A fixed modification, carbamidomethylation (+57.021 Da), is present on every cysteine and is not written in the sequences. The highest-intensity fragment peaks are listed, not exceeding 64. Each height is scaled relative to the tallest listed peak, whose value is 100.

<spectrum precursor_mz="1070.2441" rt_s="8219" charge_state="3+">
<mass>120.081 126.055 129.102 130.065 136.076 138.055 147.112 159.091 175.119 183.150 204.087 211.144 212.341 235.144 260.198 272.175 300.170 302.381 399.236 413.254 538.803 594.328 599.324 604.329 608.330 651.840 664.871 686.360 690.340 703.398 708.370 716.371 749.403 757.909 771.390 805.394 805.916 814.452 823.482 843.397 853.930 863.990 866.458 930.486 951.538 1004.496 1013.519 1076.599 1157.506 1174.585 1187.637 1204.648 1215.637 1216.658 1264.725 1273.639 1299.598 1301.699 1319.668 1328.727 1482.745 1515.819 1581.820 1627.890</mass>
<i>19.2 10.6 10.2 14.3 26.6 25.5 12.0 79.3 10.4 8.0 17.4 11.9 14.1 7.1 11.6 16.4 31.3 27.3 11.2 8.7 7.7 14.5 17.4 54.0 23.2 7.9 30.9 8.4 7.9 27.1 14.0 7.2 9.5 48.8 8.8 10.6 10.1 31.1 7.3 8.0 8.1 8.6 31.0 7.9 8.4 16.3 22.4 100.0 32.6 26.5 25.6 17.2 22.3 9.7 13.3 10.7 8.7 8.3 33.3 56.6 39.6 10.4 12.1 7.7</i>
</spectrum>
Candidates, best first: {"VLRPM[+15.9949]PLQTYIWLVYDQPLYVGSAELK": "medium, 80%", "VLRPMP[+15.9949]LQTYIWLVYDQPLYVGSAELK": "very low, 10%", "VLRP[+15.9949]MPLQTYIWLVYDQPLYVGSAELK": "very low, 10%"}
Protein match: Contactin-associated protein 1 (Cntnap1, O54991) | Location: 898-924
Peaks accounted for for the first candidate: 147.112 = y1 +K | 260.198 = y2 +L | 604.329 = y6 | 703.398 = y7 +V | 866.458 = y8 +Y | 1076.599 = y10 +PL | 538.803 = y10++ | 1204.648 = y11 +Q | 1319.668 = y12 +D | 1482.745 = y13 +Y | 1581.820 = y14 +V | 823.482 = b7 | 951.538 = b8 +Q | 1215.637 = b10 +TY | 608.330 = b10++ | 1328.727 = b11 +I | 664.871 = b11++ | 757.909 = b12++ +W | 1627.890 = b13 +L | 814.452 = b13++ | 863.990 = b14++ +V | 129.102 = y1-H2O | 686.360 = y7-NH3 | 1187.637 = y11-NH3 | 594.328 = y11-NH3++ | 651.840 = y12-NH3++ | 599.324 = b10-H2O++ | 1264.725 = b11-CH4SO | 749.403 = b12-NH3++ | 183.150 = internal PL-CO | 211.144 = internal PL | 272.175 = internal IW-CO | 300.170 = internal IW | 399.236 = internal WLV | 413.254 = internal IWL | 136.076 = Imm-Y | 159.091 = Imm-W | 1216.658 = b10 isotope

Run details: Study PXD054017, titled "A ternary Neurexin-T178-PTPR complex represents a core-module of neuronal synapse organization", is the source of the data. Species in the dataset: Mus musculus and Rattus norvegicus. Recorded for this sample: material: brain membrane fraction; treatment: none (input membranes); method: Q Exactive HF-X, HCD top25. For digestion, trypsin was used. The technique used to fragment the peptides was HCD.